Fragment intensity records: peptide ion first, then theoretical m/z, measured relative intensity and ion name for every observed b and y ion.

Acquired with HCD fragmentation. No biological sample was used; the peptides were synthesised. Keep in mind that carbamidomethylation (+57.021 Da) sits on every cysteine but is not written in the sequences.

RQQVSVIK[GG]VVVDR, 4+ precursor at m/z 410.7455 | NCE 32
[143.087] 10 = b2^2
[175.119] 440 = y1
[195.111] 10 = y3^2
[207.116] 140 = b3^2
[256.651] 20 = b4^2
[285.167] 330 = b2
[290.146] 190 = y2
[294.179] 20 = y5^2
[300.167] 90 = b5^2
[389.214] 729 = y3
[413.226] 999 = b3
[415.248] 140 = y6^2
[471.790] 220 = y7^2
[488.283] 719 = y4
[489.288] 170 = b12^3
[512.294] 200 = b4
[521.324] 10 = y8^2
[527.312] 20 = b8^2
[587.351] 709 = y5
[599.326] 160 = b5
[698.394] 200 = b6
[811.478] 200 = b7
[829.489] 470 = y6
[942.573] 160 = y7

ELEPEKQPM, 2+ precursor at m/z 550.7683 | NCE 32
[150.058] 80 = y1
[243.134] 430 = b2
[247.111] 999 = y2
[365.184] 619 = y6^2
[372.177] 100 = b3
[375.170] 70 = y3
[503.265] 120 = y4
[632.307] 50 = y5
[726.367] 30 = b6
[729.360] 619 = y6
[854.425] 170 = b7
[858.403] 60 = y7

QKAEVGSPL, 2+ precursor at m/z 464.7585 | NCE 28
[229.155] 999 = y2
[316.187] 30 = y3
[399.211] 10 = b8^2
[556.309] 20 = b5
[613.330] 10 = b6
[672.356] 20 = y7
[700.362] 160 = b7

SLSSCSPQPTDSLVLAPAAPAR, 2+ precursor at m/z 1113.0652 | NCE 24
[175.119] 20 = y1
[343.209] 220 = y3
[375.187] 10 = b4
[414.246] 70 = y4
[535.218] 10 = b5
[582.336] 999 = y6
[622.250] 50 = b6
[653.373] 360 = y7
[766.457] 220 = y8
[802.444] 190 = y16^2
[845.960] 100 = y17^2
[847.361] 170 = b8
[865.525] 110 = y9
[925.975] 40 = y18^2
[969.491] 50 = y19^2
[978.609] 20 = y10
[1013.007] 80 = y20^2
[1045.462] 20 = b10
[1065.641] 80 = y11
[1160.489] 20 = b11
[1180.668] 40 = y12
[1360.605] 20 = b13
[1378.769] 450 = y14
[1459.673] 80 = b14
[1572.757] 110 = b15
[1603.880] 330 = y16
[1643.795] 230 = b16
[1690.912] 80 = y17
[1850.943] 20 = y18
[1882.922] 50 = b19